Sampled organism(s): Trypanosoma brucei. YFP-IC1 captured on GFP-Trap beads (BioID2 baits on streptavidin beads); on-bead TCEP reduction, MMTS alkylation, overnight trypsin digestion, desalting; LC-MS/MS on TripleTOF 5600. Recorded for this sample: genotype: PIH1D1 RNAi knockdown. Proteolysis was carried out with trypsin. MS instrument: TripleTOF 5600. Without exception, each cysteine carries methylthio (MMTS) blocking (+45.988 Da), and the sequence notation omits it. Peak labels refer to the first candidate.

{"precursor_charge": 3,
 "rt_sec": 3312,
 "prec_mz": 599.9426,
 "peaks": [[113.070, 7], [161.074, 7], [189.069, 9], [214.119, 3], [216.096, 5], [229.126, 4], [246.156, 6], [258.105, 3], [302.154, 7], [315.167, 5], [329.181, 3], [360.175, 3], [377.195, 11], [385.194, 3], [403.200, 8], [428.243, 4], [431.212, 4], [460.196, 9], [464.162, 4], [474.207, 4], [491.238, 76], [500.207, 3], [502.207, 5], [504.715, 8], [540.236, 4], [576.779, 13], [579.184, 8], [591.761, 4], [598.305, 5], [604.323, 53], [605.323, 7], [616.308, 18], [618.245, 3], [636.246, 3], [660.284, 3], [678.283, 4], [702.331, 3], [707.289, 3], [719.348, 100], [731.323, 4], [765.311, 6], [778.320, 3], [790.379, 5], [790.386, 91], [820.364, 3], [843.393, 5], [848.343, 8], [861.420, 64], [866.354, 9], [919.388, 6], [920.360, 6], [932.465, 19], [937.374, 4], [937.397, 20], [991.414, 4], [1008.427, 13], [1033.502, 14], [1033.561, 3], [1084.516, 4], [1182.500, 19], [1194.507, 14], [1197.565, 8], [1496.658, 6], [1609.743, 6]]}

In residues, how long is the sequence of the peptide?
17 residues long.

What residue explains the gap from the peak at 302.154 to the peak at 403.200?
gap=101.046; residue=threonine (T); residue mass=101.048

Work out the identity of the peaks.
246.156: y_2 +AR
377.195: y_3 +M
491.238: y_4 +N
604.323: y_5 +I
719.348: y_6 +D
360.175: y_6^2+
790.386: y_7 +A
861.420: y_8 +A
431.212: y_8^2+
932.465: y_9 +A
1033.502: y_10 +T
1182.500: y_11 +C
591.761: y_11^2+
1496.658: y_14 +TNV
1609.743: y_15 +L
189.069: b_2 +GM
302.154: b_3 +L
403.200: b_4 +T
616.308: b_6 +NV
765.311: b_7 +C
866.354: b_8 +T
937.397: b_9 +A
1008.427: b_10 +A
1194.507: b_12 +AD
229.126: y_2-NH3
474.207: y_4-NH3
702.331: y_6-NH3
385.194: b_4-H2O
598.305: b_6-H2O
848.343: b_8-H2O
919.388: b_9-H2O
920.360: b_9-NH3
991.414: b_10-NH3
161.074: a_2
214.119: int NV
216.096: int TN
258.105: int AAD
315.167: int TNV
329.181: int LTN
428.243: int LTNV
464.162: int TNVC
605.323: y_5 isotope

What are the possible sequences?
GMLTNVCTAAADINMAR, probability 99%

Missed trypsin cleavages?
Count: 0.